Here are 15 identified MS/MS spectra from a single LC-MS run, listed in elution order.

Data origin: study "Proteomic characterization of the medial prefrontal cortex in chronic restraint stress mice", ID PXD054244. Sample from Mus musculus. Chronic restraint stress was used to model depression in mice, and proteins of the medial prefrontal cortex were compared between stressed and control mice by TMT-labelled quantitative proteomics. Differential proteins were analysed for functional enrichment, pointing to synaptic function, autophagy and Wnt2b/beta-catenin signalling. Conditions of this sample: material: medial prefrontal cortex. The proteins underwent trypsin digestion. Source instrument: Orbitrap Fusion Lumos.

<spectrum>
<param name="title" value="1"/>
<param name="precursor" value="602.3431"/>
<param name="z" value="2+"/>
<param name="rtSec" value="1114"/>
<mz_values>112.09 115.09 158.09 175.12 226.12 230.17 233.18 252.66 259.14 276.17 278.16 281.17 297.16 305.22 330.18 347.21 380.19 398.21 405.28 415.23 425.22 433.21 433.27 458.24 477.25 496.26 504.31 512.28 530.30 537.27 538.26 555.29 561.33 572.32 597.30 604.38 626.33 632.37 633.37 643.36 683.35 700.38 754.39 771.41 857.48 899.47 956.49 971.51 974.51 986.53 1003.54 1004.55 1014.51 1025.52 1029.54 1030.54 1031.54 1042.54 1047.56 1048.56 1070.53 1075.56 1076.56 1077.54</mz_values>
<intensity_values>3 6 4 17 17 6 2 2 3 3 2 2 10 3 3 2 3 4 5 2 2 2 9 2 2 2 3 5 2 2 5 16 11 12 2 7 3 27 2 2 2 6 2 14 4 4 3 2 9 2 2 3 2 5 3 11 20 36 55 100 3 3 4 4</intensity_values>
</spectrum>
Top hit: [TMTpro]-QAGAPQATR
Estimated probability: 0.99
PTMs: a TMTpro tag on the N-terminus
Monoisotopic mass: 1202.6692 Da
Error: +2.0 ppm
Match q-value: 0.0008
Taxon: Mus musculus
Matched peaks:
- 112.09: imm(R-NH3)
- 158.09: y1-NH3
- 175.12: y1
- 226.12: internal GAP
- 259.14: y2-NH3
- 276.17: y2
- 297.16: internal APQ
- 305.22: whole tag
- 330.18: y3-NH3
- 347.21: y3
- 398.21: internal PQAT
- 405.28: a1
- 433.27: b1
- 458.24: y4-NH3
- 504.31: b2
- 555.29: y5-NH3
- 561.33: b3
- 572.32: y5
- 604.38: a4
- 626.33: y6-NH3
- 632.37: b4
- 683.35: y7-NH3
- 700.38: y7
- 754.39: y8-NH3
- 771.41: y8
- 857.48: b6

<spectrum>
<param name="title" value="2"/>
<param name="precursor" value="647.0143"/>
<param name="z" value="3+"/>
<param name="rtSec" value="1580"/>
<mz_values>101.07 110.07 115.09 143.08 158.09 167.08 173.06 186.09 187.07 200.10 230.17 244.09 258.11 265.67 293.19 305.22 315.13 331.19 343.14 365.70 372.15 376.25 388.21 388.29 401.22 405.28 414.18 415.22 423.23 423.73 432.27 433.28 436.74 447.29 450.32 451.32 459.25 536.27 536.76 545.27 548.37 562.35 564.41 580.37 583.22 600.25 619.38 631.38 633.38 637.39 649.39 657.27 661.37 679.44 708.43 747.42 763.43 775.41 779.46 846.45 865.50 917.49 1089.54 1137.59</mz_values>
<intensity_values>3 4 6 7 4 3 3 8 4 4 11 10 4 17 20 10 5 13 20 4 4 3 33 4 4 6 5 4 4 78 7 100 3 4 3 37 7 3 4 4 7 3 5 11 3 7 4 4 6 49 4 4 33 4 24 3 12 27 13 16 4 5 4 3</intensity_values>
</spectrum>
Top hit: [TMTpro]-QPMNAADGAAAGEK[TMTpro]
Estimated probability: 0.99
PTMs: a TMTpro tag on the N-terminus and a TMTpro tag on K14
Monoisotopic mass: 1938.0126 Da
Error: +4.4 ppm
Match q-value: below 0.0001
Taxon: Mus musculus
Matched peaks:
- 101.07: imm(Q)
- 115.09: internal AA-CO
- 143.08: internal AA
- 158.09: internal NA-CO
- 173.06: internal DG
- 186.09: internal NA
- 187.07: internal AD
- 200.10: internal GAA
- 244.09: internal ADG
- 258.11: internal AAD
- 305.22: whole tag
- 315.13: internal AADG
- 343.14: internal PMN
- 372.15: internal NAAD
- 405.28: a1
- 414.18: internal PMNA
- 433.28: b1
- 451.32: y1
- 562.35: y2-H2O
- 580.37: y2
- 600.25: internal PMNAAD
- 619.38: y3-H2O
- 633.38: a3
- 637.39: y3
- 661.37: b3
- 708.43: y4
- 747.42: a4
- 775.41: b4
- 779.46: y5
- 846.45: b5
- 917.49: b6
- 1089.54: b8
Another precursor seems to contribute: [TMTpro]-AATTNPSQGEDLK[TMTpro], charge 3, m/z 647.36; its peaks: b2 447.29, y2 564.41, b4 649.39, y3 679.44, b5 763.43, y5 865.50

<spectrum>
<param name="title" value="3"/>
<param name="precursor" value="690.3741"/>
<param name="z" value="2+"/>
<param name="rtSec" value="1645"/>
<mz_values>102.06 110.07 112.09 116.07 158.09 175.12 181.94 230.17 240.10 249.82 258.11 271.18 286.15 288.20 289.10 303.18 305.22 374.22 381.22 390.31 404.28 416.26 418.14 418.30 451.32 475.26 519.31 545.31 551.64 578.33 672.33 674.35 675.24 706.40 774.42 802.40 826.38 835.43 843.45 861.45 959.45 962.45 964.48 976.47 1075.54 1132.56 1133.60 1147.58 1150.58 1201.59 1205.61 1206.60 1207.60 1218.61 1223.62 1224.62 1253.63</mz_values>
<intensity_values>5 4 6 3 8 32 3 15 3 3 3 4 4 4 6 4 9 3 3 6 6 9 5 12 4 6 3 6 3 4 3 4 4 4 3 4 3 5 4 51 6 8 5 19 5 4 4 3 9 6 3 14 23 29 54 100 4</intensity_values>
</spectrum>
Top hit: [TMTpro]-LC[Carbamidomethyl]QEEQLR
Estimated probability: 0.90
PTMs: a TMTpro tag on the N-terminus and carbamidomethylation on C2
Monoisotopic mass: 1378.7199 Da
Error: +9.9 ppm
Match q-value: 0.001
Taxon: Mus musculus
Matched peaks:
- 102.06: imm(E)
- 112.09: imm(R-NH3)
- 158.09: y1-NH3
- 175.12: y1
- 271.18: y2-NH3
- 288.20: y2
- 305.22: whole tag
- 390.31: a1
- 416.26: y3
- 418.14: internal C[Carbamidomethyl]QE
- 418.30: b1
- 545.31: y4
- 578.33: b2
- 674.35: y5
- 706.40: b3
- 802.40: y6
- 835.43: b4
- 962.45: y7
- 964.48: b5
- 1205.61: b7

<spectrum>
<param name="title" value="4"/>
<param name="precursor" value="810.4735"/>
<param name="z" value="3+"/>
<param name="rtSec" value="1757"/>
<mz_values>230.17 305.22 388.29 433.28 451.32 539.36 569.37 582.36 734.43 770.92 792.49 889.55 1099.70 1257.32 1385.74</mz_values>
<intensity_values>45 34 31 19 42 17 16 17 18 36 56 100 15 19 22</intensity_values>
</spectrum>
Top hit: [TMTpro]-QSQETETK[TMTpro]PPIMK[TMTpro]
Estimated probability: 0.90
PTMs: a TMTpro tag on the N-terminus, a TMTpro tag on K8 and a TMTpro tag on K13
Monoisotopic mass: 2428.3817 Da
Error: +7.0 ppm
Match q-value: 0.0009
Matched peaks:
- 305.22: whole tag
- 433.28: b1
- 451.32: y1
- 582.36: y2
- 770.92: b8²⁺
- 792.49: y4
- 889.55: y5

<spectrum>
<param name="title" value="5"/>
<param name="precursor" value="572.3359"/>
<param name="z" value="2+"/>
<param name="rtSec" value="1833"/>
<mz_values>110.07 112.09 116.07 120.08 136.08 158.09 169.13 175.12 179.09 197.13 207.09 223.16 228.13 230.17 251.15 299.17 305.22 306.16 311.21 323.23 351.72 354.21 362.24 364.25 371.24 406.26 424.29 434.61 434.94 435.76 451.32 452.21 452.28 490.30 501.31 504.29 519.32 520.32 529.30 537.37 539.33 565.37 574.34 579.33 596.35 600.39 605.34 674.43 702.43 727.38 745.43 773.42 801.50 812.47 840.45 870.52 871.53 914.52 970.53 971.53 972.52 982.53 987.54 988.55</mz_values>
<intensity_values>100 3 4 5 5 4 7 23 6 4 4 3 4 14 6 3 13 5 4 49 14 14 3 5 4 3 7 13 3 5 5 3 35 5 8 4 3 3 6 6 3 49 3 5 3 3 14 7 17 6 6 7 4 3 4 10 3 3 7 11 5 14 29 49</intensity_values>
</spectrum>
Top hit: [TMTpro]-GWGPAPVR
Estimated probability: 0.90
PTMs: a TMTpro tag on the N-terminus
Monoisotopic mass: 1142.6521 Da
Error: +4.5 ppm
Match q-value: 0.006
Matched peaks:
- 112.09: imm(R-NH3)
- 158.09: y1-NH3
- 175.12: y1
- 305.22: whole tag
- 354.21: y3-NH3
- 362.24: b1
- 371.24: y3
- 520.32: a2
- 539.33: y5
- 579.33: y6-NH3
- 596.35: y6
- 605.34: b3
- 745.43: a5
- 773.42: b5

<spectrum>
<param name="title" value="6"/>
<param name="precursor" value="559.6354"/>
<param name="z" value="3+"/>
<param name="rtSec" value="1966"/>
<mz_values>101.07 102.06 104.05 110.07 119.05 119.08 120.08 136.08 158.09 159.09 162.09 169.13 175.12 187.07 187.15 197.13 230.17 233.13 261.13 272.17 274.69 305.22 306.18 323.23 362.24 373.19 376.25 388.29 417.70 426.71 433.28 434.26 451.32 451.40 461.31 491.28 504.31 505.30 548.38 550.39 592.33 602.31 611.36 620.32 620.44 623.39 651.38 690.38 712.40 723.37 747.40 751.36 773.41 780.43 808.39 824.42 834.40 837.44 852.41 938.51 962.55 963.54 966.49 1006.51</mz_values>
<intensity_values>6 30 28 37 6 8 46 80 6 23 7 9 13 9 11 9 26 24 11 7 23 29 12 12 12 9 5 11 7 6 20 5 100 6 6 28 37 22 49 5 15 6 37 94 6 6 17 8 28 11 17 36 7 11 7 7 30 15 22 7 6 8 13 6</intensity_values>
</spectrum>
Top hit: [TMTpro]-GEEMTLTC[Carbamidomethyl]K[TMTpro]
Estimated probability: 0.99
PTMs: a TMTpro tag on the N-terminus, carbamidomethylation on C8 and a TMTpro tag on K9
Monoisotopic mass: 1675.8770 Da
Error: +4.4 ppm
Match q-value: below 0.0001
Taxon: Mus musculus
Matched peaks:
- 102.06: imm(E)
- 104.05: imm(M)
- 305.22: whole tag
- 306.18: y2²⁺
- 362.24: b1
- 451.32: y1
- 491.28: b2
- 592.33: a3
- 602.31: b3-H2O
- 611.36: y2
- 620.32: b3
- 712.40: y3
- 723.37: a4
- 751.36: b4
- 824.42: a5
- 834.40: b5-H2O
- 852.41: b5

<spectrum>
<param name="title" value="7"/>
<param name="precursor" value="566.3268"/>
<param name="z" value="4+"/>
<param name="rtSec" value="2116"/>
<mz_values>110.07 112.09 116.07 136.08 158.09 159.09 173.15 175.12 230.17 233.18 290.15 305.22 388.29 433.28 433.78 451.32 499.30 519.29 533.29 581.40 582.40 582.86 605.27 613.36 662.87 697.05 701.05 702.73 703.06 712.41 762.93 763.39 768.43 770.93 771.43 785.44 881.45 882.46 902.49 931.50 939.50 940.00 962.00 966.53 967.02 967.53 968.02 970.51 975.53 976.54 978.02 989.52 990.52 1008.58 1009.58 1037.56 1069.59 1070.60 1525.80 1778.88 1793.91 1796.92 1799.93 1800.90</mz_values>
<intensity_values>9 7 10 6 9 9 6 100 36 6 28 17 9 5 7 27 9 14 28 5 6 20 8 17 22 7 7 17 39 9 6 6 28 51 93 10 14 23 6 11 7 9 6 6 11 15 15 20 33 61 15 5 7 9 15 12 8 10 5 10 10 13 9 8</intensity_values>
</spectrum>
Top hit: [TMTpro]-K[TMTpro]EMIDK[TMTpro]WEDR
Estimated probability: 0.99
PTMs: a TMTpro tag on the N-terminus, a TMTpro tag on K1 and a TMTpro tag on K6
Monoisotopic mass: 2261.2660 Da
Error: +5.4 ppm
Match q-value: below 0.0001
Taxon: Mus musculus
Matched peaks:
- 112.09: imm(R-NH3)
- 158.09: y1-NH3
- 159.09: imm(W)
- 175.12: y1
- 290.15: y2
- 305.22: whole tag
- 433.78: b2²⁺
- 499.30: b3²⁺
- 519.29: y5²⁺
- 605.27: y4
- 613.36: b5²⁺
- 763.39: y9²⁺
- 1037.56: y5

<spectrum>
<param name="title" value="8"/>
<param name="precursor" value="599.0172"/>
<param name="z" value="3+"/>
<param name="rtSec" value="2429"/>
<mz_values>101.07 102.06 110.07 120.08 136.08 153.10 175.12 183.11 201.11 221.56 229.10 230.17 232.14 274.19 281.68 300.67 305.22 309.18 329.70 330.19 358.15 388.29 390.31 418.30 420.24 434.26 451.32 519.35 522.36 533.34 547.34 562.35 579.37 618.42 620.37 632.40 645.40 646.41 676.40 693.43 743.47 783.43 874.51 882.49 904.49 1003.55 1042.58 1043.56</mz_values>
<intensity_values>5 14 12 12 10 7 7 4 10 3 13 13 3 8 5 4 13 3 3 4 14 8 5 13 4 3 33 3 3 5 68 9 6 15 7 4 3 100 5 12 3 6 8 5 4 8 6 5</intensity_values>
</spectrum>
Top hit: [TMTpro]-LEVPMEVNQK[TMTpro]
Estimated probability: 0.99
PTMs: a TMTpro tag on the N-terminus and a TMTpro tag on K10
Monoisotopic mass: 1794.0207 Da
Error: +5.1 ppm
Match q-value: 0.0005
Taxon: Mus musculus
Matched peaks:
- 101.07: imm(Q)
- 102.06: imm(E)
- 201.11: internal PM-CO
- 229.10: internal PM
- 281.68: y2-NH3²⁺
- 305.22: whole tag
- 358.15: internal PME
- 390.31: a1
- 418.30: b1
- 451.32: y1
- 519.35: a2
- 547.34: b2
- 562.35: y2-NH3
- 618.42: a3
- 646.41: b3
- 676.40: y3-NH3
- 693.43: y3
- 743.47: b4
- 874.51: b5
- 1003.55: b6

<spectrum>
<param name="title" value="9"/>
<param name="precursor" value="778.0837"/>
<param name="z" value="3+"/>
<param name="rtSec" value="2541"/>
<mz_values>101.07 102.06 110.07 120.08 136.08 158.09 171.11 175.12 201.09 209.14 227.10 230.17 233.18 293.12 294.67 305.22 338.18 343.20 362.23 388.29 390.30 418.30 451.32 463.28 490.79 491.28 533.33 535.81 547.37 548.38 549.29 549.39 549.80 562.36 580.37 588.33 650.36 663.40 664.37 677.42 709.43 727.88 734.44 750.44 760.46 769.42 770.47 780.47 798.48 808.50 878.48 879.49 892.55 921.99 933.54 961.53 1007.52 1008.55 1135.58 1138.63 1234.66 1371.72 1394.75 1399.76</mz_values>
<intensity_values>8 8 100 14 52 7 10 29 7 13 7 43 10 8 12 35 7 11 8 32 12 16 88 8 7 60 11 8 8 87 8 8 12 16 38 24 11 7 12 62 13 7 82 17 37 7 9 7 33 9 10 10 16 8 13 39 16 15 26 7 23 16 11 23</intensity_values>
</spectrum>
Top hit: [TMTpro]-GEPPLYHVQEVEAQIYR
Estimated probability: 0.99
PTMs: a TMTpro tag on the N-terminus
Monoisotopic mass: 2331.2184 Da
Error: +4.7 ppm
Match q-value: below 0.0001
Taxon: Mus musculus
Matched peaks:
- 101.07: imm(Q)
- 102.06: imm(E)
- 110.07: imm(H)
- 136.08: imm(Y)
- 158.09: y1-NH3
- 175.12: y1
- 305.22: whole tag
- 338.18: y2
- 362.23: b1
- 463.28: a2
- 491.28: b2
- 549.80: b7²⁺
- 588.33: b3
- 650.36: y5
- 727.88: b10²⁺
- 770.47: a5
- 780.47: b5-H2O
- 798.48: b5
- 878.48: y7
- 933.54: a6
- 961.53: b6
- 1007.52: y8
- 1135.58: y9
- 1234.66: y10
- 1371.72: y11

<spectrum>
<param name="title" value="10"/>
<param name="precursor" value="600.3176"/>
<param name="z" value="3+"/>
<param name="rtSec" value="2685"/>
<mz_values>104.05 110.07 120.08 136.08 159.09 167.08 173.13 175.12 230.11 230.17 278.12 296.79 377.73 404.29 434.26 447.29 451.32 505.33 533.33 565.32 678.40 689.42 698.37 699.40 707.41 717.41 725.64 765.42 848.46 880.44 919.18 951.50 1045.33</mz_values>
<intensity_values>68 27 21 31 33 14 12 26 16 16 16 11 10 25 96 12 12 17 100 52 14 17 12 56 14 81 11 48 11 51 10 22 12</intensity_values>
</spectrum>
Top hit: [TMTpro]-EVPSMADSLYNIR
Estimated probability: 0.99
PTMs: a TMTpro tag on the N-terminus
Monoisotopic mass: 1797.9256 Da
Error: +3.0 ppm
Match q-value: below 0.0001
Taxon: Mus musculus
Matched peaks:
- 104.05: imm(M)
- 136.08: imm(Y)
- 175.12: y1
- 278.12: internal YN
- 434.26: b1
- 505.33: a2
- 533.33: b2
- 565.32: y4
- 678.40: y5
- 689.42: a4
- 699.40: b4-H2O
- 717.41: b4
- 765.42: y6
- 848.46: b5
- 880.44: y7
- 951.50: y8

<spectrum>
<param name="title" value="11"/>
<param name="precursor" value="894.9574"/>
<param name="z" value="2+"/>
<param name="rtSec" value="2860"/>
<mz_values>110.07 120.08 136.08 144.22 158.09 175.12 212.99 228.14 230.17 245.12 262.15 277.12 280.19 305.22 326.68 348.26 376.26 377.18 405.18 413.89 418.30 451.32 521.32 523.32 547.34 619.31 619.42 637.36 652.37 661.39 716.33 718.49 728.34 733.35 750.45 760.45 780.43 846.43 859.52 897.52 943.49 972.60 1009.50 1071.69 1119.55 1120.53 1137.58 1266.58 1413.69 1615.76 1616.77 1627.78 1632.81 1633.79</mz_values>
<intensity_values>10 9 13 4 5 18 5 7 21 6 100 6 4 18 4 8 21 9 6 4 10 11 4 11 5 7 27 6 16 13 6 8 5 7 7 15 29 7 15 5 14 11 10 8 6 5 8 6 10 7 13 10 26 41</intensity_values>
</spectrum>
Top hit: [TMTpro]-AFEQYLNLEDSR
Estimated probability: 0.90
PTMs: a TMTpro tag on the N-terminus
Monoisotopic mass: 1787.9015 Da
Error: -0.7 ppm
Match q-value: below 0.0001
Taxon: Mus musculus
Matched peaks:
- 120.08: imm(F)
- 136.08: imm(Y)
- 158.09: y1-NH3
- 175.12: y1
- 228.14: internal LN
- 245.12: y2-NH3
- 262.15: y2
- 277.12: internal FE
- 305.22: whole tag
- 348.26: a1
- 376.26: b1
- 377.18: y3
- 405.18: internal FEQ
- 523.32: b2
- 619.31: y5
- 652.37: b3
- 716.33: y6-NH3
- 733.35: y6
- 780.43: b4
- 846.43: y7
- 943.49: b5
- 1009.50: y8
- 1119.55: y9-H2O
- 1120.53: y9-NH3
- 1137.58: y9
- 1413.69: y11

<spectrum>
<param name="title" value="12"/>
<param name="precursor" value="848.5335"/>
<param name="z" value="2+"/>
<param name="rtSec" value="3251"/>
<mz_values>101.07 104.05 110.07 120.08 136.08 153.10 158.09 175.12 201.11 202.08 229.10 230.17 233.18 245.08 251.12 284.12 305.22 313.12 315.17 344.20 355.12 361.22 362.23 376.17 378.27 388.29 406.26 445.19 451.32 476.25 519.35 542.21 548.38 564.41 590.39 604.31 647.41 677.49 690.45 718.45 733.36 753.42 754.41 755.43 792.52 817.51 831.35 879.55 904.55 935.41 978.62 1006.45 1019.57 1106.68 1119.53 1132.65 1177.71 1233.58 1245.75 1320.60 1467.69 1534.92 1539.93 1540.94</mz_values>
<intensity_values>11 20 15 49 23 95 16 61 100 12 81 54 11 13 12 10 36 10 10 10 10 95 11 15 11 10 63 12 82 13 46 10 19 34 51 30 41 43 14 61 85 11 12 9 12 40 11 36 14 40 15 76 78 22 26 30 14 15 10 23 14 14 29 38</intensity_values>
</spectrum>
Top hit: [TMTpro]-TLAGAVSDLLK[TMTpro]
Estimated probability: 0.99
PTMs: a TMTpro tag on the N-terminus and a TMTpro tag on K11
Monoisotopic mass: 1695.0428 Da
Error: +5.7 ppm
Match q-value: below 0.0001
Taxon: Mus musculus
Matched peaks:
- 305.22: whole tag
- 315.17: internal GAVS
- 378.27: a1
- 406.26: b1
- 451.32: y1
- 519.35: b2
- 564.41: y2
- 590.39: b3
- 647.41: b4
- 677.49: y3
- 690.45: a5
- 718.45: b5
- 792.52: y4
- 817.51: b6
- 879.55: y5
- 904.55: b7
- 978.62: y6
- 1019.57: b8
- 1106.68: y8
- 1132.65: b9
- 1177.71: y9
- 1245.75: b10

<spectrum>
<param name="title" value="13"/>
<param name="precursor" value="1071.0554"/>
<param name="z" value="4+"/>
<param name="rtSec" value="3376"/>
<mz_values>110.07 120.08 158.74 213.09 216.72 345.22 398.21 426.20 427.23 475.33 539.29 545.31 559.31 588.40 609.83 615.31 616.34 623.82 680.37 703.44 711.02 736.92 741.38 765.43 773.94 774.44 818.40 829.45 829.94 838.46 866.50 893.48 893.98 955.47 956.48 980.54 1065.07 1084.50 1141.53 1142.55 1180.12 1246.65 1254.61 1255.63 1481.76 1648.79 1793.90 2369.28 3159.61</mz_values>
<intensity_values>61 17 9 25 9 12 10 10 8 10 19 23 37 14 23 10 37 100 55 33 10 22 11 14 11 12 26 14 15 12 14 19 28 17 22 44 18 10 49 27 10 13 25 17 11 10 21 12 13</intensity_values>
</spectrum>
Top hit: [TMTpro]-GILDYNHEILGQQINDFTLPDVNLIGEHSDAAELGR
Estimated probability: 0.99
PTMs: a TMTpro tag on the N-terminus
Monoisotopic mass: 4280.1674 Da
Error: +5.9 ppm
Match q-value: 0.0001
Taxon: Mus musculus
Matched peaks:
- 110.07: imm(H)
- 120.08: imm(F)
- 213.09: internal PD
- 345.22: y3
- 426.20: internal PDVN
- 427.23: internal LGQQ
- 475.33: b2
- 539.29: internal PDVNL
- 545.31: y5
- 559.31: b7²⁺
- 588.40: b3
- 615.31: b8-NH3²⁺
- 616.34: y6
- 623.82: b8²⁺
- 680.37: b9²⁺
- 703.44: b4
- 736.92: b10²⁺
- 741.38: y14²⁺
- 765.43: b11²⁺
- 818.40: y8
- 829.45: b12²⁺
- 866.50: b5
- 893.48: b13²⁺
- 893.98: b13²⁺ M+1
- 955.47: y9
- 980.54: b6
- 1084.50: y10
- 1141.53: y11
- 1180.12: b18-NH3²⁺
- 1246.65: b8
- 1254.61: y12
- 1481.76: y14

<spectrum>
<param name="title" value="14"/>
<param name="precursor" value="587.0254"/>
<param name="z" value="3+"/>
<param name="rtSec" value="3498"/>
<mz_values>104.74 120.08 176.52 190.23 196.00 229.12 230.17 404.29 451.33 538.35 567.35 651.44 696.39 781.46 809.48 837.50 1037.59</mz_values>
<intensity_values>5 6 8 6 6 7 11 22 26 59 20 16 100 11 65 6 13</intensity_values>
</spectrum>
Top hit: [TMTpro]-VYELIDALSK[TMTpro]
Estimated probability: 0.99
PTMs: a TMTpro tag on the N-terminus and a TMTpro tag on K10
Monoisotopic mass: 1758.0424 Da
Error: +6.8 ppm
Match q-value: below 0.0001
Taxon: Mus musculus
Matched peaks:
- 229.12: internal ID
- 404.29: b1
- 451.33: y1
- 538.35: y2
- 567.35: b2
- 651.44: y3
- 696.39: b3
- 809.48: b4
- 837.50: y5
- 1037.59: b6

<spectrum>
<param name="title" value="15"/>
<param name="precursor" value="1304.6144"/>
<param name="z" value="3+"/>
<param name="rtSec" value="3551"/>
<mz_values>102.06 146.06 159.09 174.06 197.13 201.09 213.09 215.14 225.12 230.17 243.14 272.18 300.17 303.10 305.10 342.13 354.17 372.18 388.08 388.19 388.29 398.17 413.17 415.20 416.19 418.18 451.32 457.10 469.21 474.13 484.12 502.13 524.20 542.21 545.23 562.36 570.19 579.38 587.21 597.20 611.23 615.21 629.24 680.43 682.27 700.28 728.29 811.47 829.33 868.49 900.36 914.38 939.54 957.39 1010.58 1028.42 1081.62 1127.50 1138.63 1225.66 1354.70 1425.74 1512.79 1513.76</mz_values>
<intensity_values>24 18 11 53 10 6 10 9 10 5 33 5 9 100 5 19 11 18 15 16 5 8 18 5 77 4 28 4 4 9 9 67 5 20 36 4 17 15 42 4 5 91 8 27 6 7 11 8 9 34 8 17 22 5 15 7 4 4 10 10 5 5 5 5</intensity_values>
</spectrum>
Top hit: [Acetyl]-MELEVPDEAESAEAGAVTAEAAWSAESGAAAGMTQK[TMTpro]
Estimated probability: 0.90
PTMs: acetylation on the N-terminus and a TMTpro tag on K36
Monoisotopic mass: 3910.8049 Da
Error: +4.2 ppm
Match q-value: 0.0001
Taxon: Mus musculus
Matched peaks:
- 102.06: imm(E)
- 146.06: a1
- 159.09: imm(W)
- 174.06: b1
- 197.13: internal VP
- 201.09: internal EA
- 213.09: internal PD
- 215.14: internal EL-CO
- 225.12: internal EL-H2O
- 243.14: internal EL
- 303.10: b2
- 342.13: internal PDE
- 354.17: internal ELE-H2O
- 372.18: internal ELE
- 388.19: a3
- 413.17: internal PDEA
- 416.19: b3
- 451.32: y1
- 542.21: internal PDEAE
- 545.23: b4
- 562.36: y2-NH3
- 579.38: y2
- 629.24: internal PDEAES
- 680.43: y3
- 811.47: y4
- 868.49: y5
- 939.54: y6
- 1138.63: y9
- 1225.66: y10
- 1354.70: y11
- 1425.74: y12